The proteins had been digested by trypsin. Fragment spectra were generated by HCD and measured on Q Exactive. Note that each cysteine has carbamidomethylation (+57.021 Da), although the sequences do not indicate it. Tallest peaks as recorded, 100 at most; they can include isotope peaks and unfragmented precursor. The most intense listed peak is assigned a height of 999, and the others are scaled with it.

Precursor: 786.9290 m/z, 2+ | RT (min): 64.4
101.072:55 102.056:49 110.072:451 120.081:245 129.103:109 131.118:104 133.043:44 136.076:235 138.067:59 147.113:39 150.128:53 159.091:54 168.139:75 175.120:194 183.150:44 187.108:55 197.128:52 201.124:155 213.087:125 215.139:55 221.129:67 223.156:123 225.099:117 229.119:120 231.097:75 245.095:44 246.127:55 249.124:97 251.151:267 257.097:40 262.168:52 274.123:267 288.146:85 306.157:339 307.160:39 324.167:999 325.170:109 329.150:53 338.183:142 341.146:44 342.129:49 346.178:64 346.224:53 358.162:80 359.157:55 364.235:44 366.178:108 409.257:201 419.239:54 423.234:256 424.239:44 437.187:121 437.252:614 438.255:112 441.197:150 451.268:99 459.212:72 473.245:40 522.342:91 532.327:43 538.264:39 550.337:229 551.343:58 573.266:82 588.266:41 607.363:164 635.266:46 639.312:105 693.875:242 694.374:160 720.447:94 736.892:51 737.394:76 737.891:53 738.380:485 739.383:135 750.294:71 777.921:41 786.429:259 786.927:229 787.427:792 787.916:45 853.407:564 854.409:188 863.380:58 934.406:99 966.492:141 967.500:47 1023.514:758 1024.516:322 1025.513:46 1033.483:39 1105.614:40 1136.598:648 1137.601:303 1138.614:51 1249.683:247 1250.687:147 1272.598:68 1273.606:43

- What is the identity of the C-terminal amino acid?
  R, that is, arginine.

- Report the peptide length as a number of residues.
  14 residues.

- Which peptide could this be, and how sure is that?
  VSHLLGIN(+0.98)VTDFTR
Match probability: 99%

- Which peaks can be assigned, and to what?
  110.072 immonium H, 120.081 immonium F, 175.120 y1, 187.108 b2, 201.124 VT internal, 221.129 FT-CO internal, 223.156 HL-CO internal, 225.099 SH internal, 229.119 IN(+0.98) internal, 249.124 FT internal, 251.151 HL internal, 306.157 b3-H2O, 307.160 b3-H2O iso1, 324.167 b3, 325.170 b3 iso1, 338.183 SHL internal, 364.235 HLL internal, 409.257 a4, 419.239 b4-H2O, 423.234 y3, 424.239 y3 iso1, 437.252 b4, 438.255 b4 iso1, 451.268 SHLL internal, 522.342 a5, 532.327 b5-H2O, 538.264 y4, 550.337 b5, 551.343 b5 iso1, 607.363 b6, 639.312 y5, 693.875 y12^2, 694.374 y12^2 iso1, 720.447 b7, 737.394 y13^2, 737.891 y13^2 iso1, 738.380 y6, 739.383 y6 iso1, 777.921 precursor-H2O^2, 786.927 precursor^2, 853.407 y7, 854.409 y7 iso1, 966.492 y8, 967.500 y8 iso1, 1023.514 y9, 1024.516 y9 iso1, 1025.513 y9 iso2, 1136.598 y10, 1137.601 y10 iso1, 1138.614 y10 iso2, 1249.683 y11, 1250.687 y11 iso1